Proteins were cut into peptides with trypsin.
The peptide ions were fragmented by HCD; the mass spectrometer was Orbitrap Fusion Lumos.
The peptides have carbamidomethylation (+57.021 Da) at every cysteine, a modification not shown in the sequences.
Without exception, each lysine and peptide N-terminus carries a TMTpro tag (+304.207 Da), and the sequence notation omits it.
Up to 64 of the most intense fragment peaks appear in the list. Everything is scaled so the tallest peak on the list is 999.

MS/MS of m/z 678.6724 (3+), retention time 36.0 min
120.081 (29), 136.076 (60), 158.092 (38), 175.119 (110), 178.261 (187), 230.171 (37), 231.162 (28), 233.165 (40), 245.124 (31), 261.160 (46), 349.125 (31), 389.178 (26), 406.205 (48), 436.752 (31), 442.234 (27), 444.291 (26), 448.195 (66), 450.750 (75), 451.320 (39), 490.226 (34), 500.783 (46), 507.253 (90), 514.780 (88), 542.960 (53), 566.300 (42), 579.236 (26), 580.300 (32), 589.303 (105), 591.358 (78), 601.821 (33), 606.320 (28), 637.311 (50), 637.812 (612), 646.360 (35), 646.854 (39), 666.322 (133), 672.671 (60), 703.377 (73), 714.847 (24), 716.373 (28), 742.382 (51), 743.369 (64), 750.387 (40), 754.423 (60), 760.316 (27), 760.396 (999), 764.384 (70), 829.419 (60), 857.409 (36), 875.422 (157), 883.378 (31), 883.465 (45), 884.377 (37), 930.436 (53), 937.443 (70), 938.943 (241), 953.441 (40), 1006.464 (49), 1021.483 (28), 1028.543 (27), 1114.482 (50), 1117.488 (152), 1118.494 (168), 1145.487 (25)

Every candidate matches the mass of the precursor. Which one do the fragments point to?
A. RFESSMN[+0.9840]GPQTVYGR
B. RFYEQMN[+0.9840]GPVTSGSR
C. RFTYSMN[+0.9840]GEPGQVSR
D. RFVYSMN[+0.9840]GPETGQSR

Candidate B.

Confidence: secure, 99%
Fragment ions: 120.081 (immonium F) | 136.076 (immonium Y) | 158.092 (y1-NH3) | 175.119 (y1) | 231.162 (b1++) | 245.124 (y2-NH3) | 389.178 (y4-NH3) | 406.205 (y4) | 442.234 (b4-NH3++) | 450.750 (b4++) | 490.226 (y5-NH3) | 507.253 (y5) | 514.780 (b5++) | 580.300 (b6++) | 591.358 (b2-NH3) | 606.320 (y6) | 637.812 (b7++) | 666.322 (b8++) | 672.671 (precursor-H2O+++) | 703.377 (y7) | 714.847 (b9++) | 742.382 (y8-H2O) | 743.369 (y8-NH3) | 754.423 (b3-NH3) | 760.396 (y8) | 764.384 (b10++) | 857.409 (y9-H2O) | 875.422 (y9) | 883.465 (b4-NH3) | 1006.464 (y10) | 1028.543 (b5) | 1117.488 (y11-NH3) | 1118.494 (y11-NH3 isotope)